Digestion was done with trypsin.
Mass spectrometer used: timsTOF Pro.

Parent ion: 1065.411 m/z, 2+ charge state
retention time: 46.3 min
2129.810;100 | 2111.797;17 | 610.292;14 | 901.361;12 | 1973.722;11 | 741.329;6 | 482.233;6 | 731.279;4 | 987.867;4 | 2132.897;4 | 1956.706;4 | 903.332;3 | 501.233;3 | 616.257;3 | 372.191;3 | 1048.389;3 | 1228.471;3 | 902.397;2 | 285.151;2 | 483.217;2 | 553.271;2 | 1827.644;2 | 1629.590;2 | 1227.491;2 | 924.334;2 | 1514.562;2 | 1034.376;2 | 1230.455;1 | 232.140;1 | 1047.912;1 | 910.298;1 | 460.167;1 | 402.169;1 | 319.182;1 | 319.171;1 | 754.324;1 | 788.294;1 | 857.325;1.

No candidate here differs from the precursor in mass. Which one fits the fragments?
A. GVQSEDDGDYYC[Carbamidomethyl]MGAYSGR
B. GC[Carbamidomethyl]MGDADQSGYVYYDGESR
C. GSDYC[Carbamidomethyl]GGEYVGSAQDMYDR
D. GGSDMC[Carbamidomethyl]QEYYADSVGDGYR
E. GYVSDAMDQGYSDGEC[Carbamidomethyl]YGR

GVQSEDDGDYYC[Carbamidomethyl]MGAYSGR, choice A. Matched ions (b and y): 18 for A, 0 for B, 0 for C, 0 for D and 1 for E.

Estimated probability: 99%
Labelled peaks:
232.140,y_2
285.151,b_3
319.171,y_3
372.191,b_4
460.167,internal QSED
482.233,y_4
483.217,b_5-18
501.233,b_5
553.271,y_5
610.292,y_6
616.257,b_6
731.279,b_7
741.329,y_7
788.294,b_8
901.361,y_8
903.332,b_9
1048.389,b_10-18
1227.491,y_10
1514.562,y_13
1629.590,y_14
1827.644,y_16-18
1956.706,y_17-17
1973.722,y_17
2129.810,precursor